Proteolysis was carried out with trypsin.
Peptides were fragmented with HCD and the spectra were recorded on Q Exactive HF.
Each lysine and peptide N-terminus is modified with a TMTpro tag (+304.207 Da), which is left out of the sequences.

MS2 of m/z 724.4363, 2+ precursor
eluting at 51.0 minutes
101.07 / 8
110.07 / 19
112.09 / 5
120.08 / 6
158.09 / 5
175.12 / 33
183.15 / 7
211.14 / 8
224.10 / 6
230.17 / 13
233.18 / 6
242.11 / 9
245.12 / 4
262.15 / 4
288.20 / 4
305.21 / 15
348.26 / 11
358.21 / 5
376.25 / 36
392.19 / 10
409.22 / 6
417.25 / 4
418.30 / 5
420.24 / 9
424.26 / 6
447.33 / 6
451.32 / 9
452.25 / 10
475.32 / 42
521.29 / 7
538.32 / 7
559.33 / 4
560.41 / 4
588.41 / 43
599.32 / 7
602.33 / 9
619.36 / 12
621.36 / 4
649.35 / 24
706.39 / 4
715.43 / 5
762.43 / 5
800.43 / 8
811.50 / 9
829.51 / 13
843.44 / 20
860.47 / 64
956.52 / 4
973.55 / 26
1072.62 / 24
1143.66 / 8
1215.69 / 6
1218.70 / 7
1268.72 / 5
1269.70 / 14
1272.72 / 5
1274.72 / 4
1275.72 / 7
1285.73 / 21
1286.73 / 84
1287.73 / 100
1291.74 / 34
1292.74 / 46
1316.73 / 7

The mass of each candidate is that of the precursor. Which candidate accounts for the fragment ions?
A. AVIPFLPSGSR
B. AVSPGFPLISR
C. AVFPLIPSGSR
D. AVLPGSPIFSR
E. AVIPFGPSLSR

It is D, AVLPGSPIFSR.

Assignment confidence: firm, 99%
Interpreted peaks:
* 860.47 = y8
* 588.41 = b3
* 475.32 = b2
* 376.25 = b1
* 175.12 = y1
* 973.55 = y9
* 1072.62 = y10
* 843.44 = y8-17
* 305.21 = tag ion
* 829.51 = b6
* 619.36 = y5
* 348.26 = a1
* 392.19 = y3-17
* 452.25 = internal PGSPI
* 602.33 = y5-17
* 811.50 = b6-18
* 242.11 = internal PGS
* 211.14 = internal LP
* 183.15 = internal LP-28
* 599.32 = internal PGSPIF
* 120.08 = immonium F
* 224.10 = internal PGS-18
* 447.33 = a2
* 409.22 = y3
* 715.43 = parent-18^2
* 158.09 = y1-17
* 112.09 = immonium R-17
* 358.21 = internal PIF
* 560.41 = a3
* 706.39 = y6
* 262.15 = y2
* 956.52 = y9-17
* 245.12 = y2-17